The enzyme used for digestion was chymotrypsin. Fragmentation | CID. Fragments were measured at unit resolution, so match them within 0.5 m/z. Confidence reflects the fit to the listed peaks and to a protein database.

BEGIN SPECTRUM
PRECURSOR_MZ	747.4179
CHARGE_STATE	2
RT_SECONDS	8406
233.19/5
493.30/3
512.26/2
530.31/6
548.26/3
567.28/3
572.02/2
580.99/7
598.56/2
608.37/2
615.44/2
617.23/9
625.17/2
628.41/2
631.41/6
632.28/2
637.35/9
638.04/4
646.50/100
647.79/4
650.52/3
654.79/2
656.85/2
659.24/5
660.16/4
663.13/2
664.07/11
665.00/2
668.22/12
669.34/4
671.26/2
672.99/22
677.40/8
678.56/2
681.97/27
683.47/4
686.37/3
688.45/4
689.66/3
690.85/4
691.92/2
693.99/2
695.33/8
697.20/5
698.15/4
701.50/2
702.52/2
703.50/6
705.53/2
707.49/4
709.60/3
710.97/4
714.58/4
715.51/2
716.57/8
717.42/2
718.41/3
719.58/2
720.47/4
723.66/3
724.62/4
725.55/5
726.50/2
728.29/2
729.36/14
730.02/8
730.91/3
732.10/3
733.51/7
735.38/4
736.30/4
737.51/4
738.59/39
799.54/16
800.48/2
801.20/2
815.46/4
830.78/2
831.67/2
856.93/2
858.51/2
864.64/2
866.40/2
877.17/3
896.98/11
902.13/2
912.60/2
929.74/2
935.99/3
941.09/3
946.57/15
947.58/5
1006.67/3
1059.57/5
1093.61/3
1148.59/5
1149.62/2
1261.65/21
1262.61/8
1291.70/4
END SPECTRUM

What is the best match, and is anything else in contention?
TTPTFFPKDILTL [high]

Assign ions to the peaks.
646.50 (y11^2+); 738.59 (p-H2O^2+); 681.97 (b12^2+); 672.99 (b12-H2O^2+); 1261.65 (b11); 799.54 (y7); 946.57 (y8); 637.35 (y11-H2O^2+); 1262.61 (b11 isotope); 677.40 (b6-H2O); 695.33 (b6); 530.31 (b5-H2O); 947.58 (y8 isotope); 1148.59 (b10); 233.19 (y2); 1291.70 (y11); 548.26 (b5); 1093.61 (y9); 702.52 (y6); 800.48 (y7 isotope); 1149.62 (b10 isotope); 678.56 (b6-H2O isotope)